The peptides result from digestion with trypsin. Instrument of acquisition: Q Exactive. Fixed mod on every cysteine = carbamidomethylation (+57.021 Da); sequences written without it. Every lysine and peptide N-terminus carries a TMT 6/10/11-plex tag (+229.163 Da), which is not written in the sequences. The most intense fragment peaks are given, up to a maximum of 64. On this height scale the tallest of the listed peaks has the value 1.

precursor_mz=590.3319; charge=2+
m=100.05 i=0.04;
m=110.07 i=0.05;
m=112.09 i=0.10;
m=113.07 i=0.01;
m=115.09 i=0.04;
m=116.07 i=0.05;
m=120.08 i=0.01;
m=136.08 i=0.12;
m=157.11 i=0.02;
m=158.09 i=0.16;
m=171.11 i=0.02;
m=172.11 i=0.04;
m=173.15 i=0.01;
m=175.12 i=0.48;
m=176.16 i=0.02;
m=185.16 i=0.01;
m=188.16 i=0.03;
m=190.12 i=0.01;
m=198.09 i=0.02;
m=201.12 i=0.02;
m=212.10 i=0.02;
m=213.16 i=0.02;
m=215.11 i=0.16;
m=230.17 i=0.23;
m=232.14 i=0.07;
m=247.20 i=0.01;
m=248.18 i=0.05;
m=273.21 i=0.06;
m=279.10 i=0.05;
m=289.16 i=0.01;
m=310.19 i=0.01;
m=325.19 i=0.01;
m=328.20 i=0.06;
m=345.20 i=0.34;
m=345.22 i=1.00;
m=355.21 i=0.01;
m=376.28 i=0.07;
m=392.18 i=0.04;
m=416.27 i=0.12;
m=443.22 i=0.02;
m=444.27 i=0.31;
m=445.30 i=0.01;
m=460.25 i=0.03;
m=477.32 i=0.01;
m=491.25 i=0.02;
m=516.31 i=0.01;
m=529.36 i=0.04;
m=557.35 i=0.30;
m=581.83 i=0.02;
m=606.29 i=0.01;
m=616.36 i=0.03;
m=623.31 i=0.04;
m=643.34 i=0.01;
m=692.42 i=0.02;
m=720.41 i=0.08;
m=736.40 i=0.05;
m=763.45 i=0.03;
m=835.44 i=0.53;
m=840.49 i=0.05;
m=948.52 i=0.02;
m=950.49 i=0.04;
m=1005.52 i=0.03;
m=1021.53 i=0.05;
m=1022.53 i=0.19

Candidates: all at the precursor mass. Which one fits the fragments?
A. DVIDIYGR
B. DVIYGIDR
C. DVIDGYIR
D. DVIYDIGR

Choice D (DVIYDIGR).

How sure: 99%
Annotated peaks: R-17 immonium at 112.09, Y immonium at 136.08, y1-18 at 157.11, y1-17 at 158.09, internal IG at 171.11, y1 at 175.12, internal VI-28 at 185.16, internal VI at 213.16, y2-17 at 215.11, tag ion at 230.17, y2 at 232.14, internal YD at 279.10, y3-17 at 328.20, b1 at 345.20, y3 at 345.22, internal IYD at 392.18, a2 at 416.27, y4-17 at 443.22, b2 at 444.27, y4 at 460.25, internal VIYD at 491.25, a3 at 529.36, b3 at 557.35, y5-17 at 606.29, y5 at 623.31, a4 at 692.42, b4 at 720.41, y6 at 736.40, b5 at 835.44, b6 at 948.52